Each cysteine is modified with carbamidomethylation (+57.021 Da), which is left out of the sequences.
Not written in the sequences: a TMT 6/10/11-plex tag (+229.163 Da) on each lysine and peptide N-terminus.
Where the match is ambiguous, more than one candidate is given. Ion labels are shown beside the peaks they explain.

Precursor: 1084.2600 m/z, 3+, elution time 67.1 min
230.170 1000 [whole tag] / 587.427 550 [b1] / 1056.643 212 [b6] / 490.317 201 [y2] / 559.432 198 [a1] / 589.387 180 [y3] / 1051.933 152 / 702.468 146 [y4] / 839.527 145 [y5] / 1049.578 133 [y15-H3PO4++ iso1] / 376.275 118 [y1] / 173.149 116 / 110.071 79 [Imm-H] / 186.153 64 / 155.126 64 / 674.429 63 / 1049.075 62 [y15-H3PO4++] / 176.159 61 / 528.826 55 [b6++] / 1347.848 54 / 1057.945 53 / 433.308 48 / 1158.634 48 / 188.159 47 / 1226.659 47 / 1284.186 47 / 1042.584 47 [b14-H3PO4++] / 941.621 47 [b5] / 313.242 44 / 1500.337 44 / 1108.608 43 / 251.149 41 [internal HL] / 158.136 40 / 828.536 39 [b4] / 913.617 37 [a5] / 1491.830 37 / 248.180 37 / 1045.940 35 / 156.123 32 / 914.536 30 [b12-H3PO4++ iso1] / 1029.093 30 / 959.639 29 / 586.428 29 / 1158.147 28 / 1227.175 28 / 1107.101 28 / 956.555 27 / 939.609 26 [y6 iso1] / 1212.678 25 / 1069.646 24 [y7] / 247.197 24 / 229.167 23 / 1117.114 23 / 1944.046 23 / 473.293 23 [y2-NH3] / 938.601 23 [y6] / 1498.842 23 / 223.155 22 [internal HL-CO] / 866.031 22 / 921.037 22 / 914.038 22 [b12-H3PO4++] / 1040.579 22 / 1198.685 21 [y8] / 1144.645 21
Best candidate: KPSGLN(+0.98)GEAS(+79.97)KSQEMVHLVNK (90%)
Elemental formula: C127[13C]16H241N32[15N]4O44PS; Precursor mass error: -0.7 ppm; Protein match: CD44 antigen (CD44, P16070); Species: Homo sapiens; Observed mass: 3249.758 Da; Stretches of unproven order: P2-G4, G7-Q13

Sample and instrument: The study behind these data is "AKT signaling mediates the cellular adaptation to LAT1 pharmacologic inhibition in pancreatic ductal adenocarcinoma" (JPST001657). The sample was taken from Homo sapiens. The study asks how pancreatic cancer cells adapt to pharmacologic inhibition of the amino acid transporter LAT1. MIA PaCa-2 cells were treated with the LAT1 inhibitor JPH203, and a second experiment combined it with the AKT inhibitor MK-2206. Each experiment is one TMT-multiplexed set: the phosphoproteomics set was enriched by IMAC and run as several fractions, and the combination set was run as two runs. Digestion of the proteins employed trypsin. The spectra were recorded on Q Exactive.